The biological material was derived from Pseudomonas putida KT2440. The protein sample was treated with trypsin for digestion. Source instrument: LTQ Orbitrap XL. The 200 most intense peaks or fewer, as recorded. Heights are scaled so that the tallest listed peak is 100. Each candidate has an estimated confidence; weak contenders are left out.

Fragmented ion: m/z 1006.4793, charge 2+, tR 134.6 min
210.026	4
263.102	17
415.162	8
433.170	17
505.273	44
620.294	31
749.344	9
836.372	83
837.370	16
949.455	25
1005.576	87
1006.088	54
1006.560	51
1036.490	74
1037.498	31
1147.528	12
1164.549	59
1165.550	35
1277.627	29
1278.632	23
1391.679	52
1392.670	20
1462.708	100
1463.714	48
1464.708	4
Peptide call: FDSTVANLQSISEN[Deamidated]STAAR [secure, 98%]
Chemical formula: C83H134N24O34
Calculated monoisotopic mass: 2010.9494 Da
Bonds covered: 11 of 18
Protein match: Flagellin (fliC, Q88ES5)
Position in protein: 625-643
Labelled peaks: 1462.708 is y14, 836.372 is y8, 1036.490 is y10, 1164.549 is y11, 1391.679 is y13, 1463.714 is y14+i, 505.273 is y5, 1165.550 is y11+i, 620.294 is y6, 1037.498 is y10+i, 1277.627 is y12, 949.455 is y9, 1278.632 is y12+i, 433.170 is b4-H2O, 263.102 is b2, 837.370 is y8+i, 1147.528 is y11-NH3, 749.344 is y7, 1464.708 is y14+2i